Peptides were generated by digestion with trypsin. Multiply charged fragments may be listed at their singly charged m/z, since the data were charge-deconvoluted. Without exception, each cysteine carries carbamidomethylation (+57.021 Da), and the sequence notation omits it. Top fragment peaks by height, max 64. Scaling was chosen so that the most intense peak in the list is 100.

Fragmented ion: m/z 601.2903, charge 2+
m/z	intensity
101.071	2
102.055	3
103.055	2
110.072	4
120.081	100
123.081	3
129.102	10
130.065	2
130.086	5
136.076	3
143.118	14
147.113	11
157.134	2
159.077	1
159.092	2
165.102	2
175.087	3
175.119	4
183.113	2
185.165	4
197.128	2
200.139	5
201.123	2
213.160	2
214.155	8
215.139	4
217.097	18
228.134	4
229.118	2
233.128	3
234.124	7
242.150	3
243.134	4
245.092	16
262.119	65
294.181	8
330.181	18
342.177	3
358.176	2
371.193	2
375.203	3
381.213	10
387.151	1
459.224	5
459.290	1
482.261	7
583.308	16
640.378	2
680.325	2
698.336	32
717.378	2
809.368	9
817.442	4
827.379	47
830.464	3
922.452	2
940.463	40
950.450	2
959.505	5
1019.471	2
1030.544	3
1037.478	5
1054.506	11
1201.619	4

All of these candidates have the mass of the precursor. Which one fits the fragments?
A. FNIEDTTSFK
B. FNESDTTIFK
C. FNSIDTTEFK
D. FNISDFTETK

Candidate A.

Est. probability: 0.99
Annotation: 102.055 imm(E) | 120.081 imm(F) | 129.102 y1-H2O | 130.086 y1-NH3 | 147.113 y1 | 200.139 internal NI-CO | 215.139 internal IE-CO | 228.134 internal NI | 234.124 a2 | 243.134 internal IE | 245.092 b2-NH3 | 262.119 b2 | 294.181 y2 | 358.176 b3-NH3 | 375.203 b3 | 381.213 y3 | 482.261 y4 | 583.308 y5 | 680.325 y6-H2O | 698.336 y6 | 809.368 y7-H2O | 827.379 y7 | 922.452 y8-H2O | 940.463 y8 | 1054.506 y9